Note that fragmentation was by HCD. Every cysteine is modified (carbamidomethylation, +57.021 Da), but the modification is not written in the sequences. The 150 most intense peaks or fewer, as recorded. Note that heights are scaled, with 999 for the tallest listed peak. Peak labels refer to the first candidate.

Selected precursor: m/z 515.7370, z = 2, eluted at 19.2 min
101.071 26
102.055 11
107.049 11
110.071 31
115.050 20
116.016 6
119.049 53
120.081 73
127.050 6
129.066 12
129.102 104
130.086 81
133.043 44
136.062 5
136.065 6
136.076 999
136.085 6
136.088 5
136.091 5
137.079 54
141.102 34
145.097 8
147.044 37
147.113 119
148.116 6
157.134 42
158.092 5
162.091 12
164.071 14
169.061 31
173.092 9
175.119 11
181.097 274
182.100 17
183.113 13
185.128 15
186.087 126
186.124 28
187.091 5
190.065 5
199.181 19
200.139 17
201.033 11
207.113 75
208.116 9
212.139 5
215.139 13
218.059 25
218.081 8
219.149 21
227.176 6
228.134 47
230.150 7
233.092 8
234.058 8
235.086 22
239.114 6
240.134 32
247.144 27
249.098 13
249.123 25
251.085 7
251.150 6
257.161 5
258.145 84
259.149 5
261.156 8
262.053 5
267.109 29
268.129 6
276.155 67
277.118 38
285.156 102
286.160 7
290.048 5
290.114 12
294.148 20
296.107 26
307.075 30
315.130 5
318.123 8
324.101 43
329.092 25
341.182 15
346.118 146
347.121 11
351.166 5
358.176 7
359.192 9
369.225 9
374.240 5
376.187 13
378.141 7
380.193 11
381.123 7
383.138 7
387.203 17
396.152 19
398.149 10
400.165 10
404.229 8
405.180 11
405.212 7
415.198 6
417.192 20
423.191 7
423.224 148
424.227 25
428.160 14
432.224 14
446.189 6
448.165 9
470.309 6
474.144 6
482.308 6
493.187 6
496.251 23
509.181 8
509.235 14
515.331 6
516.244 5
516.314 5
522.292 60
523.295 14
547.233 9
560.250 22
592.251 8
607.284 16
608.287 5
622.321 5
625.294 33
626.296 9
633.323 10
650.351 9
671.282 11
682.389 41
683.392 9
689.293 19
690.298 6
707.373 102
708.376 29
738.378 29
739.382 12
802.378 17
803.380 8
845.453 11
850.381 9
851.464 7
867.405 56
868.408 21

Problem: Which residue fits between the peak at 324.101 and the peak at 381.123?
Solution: The match is glycine (G): gap 57.022, residue mass 57.021.

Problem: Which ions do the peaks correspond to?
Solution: 147.11 y(1), 276.16 y(2), 423.22 y(3), 522.29 y(4), 650.35 y(5), 707.37 y(6), 867.41 y(7), 324.10 b(2), 381.12 b(3), 509.18 b(4), 129.10 y(1)-H2O, 130.09 y(1)-NH3, 258.15 y(2)-H2O, 405.21 y(3)-H2O, 633.32 y(5)-NH3, 850.38 y(7)-NH3, 296.11 a(2), 158.09 int GQ-CO, 186.09 int GQ, 190.07 int CG-CO, 200.14 int QV-CO, 218.06 int CG, 219.15 int VF-CO, 228.13 int QV, 247.14 int VF, 249.12 int FE-CO, 277.12 int FE, 285.16 int GQV, 346.12 int CGQ, 358.18 int VFE-H2O, 376.19 int VFE, 432.22 int GQVF, 101.07 Q immonium, 102.06 E immonium, 120.08 F immonium, 133.04 C(cam) immonium, 136.08 Y immonium, 148.12 y(1) iso1, 187.09 int GQ iso1, 259.15 y(2)-H2O iso1, 286.16 int GQV iso1, 347.12 int CGQ iso1, 424.23 y(3) iso1, 523.30 y(4) iso1, 708.38 y(6) iso1, 868.41 y(7) iso1

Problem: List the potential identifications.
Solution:
- YCGQVFEK (99%)